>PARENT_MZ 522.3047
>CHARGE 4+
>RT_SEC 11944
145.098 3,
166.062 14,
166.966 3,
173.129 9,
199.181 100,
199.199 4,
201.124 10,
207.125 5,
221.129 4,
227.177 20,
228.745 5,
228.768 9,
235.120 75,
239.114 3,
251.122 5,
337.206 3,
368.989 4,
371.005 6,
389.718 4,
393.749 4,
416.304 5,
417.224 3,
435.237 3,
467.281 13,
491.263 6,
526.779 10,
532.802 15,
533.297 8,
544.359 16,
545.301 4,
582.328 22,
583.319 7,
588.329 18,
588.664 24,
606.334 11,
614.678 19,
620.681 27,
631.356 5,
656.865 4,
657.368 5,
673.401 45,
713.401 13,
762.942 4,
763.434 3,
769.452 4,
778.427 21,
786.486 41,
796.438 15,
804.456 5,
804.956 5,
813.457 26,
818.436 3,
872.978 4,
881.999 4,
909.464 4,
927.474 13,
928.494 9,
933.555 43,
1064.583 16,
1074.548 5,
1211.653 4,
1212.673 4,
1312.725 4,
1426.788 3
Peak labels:
416.304 y3
544.359 y4
673.401 y5
337.206 y5^2
786.486 y6
393.749 y6^2
933.555 y7
467.281 y7^2
1064.583 y8
532.802 y8^2
1211.653 y9
606.334 y9^2
1312.725 y10
656.865 y10^2
713.401 y11^2
762.942 y12^2
813.457 y13^2
881.999 y14^2
588.329 y14^3
620.681 y15^3
227.177 b2
769.452 y6-NH3
804.456 y13-H2O^2
804.956 y13-NH3^2
872.978 y14-H2O^2
199.181 a2
173.129 TV-CO internal
201.124 TV internal
207.125 PH-CO internal
235.120 PH internal
239.114 HT internal
435.237 PHTV internal
588.664 y14^3 iso1
657.368 y10^2 iso1
Suggested sequence: LIPHTVLTFMFLEQLRK (high, 99%)
Mods: none; Molecular formula: C99H160N24O23S; Calculated mass: 2085.1809 Da; Backbone bonds with an ion: 13 of 16; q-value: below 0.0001; Protein: Mitochondrial dicarboxylate carrier (Slc25a10, Q9QZD8); Residues: 262-278; Species: Mus musculus; Precursor neutral mass: 2085.190 Da

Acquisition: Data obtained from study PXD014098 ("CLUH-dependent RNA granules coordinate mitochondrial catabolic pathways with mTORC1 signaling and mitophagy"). Organism(s): Mus musculus. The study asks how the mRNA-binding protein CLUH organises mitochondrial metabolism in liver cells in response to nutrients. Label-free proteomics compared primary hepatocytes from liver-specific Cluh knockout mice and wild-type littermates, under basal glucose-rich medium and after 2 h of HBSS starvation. Sample conditions: material: primary hepatocytes; genotype: liver-specific Cluh knockout. Protein digestion was performed with trypsin. Fragmentation by HCD; spectra measured on Q Exactive.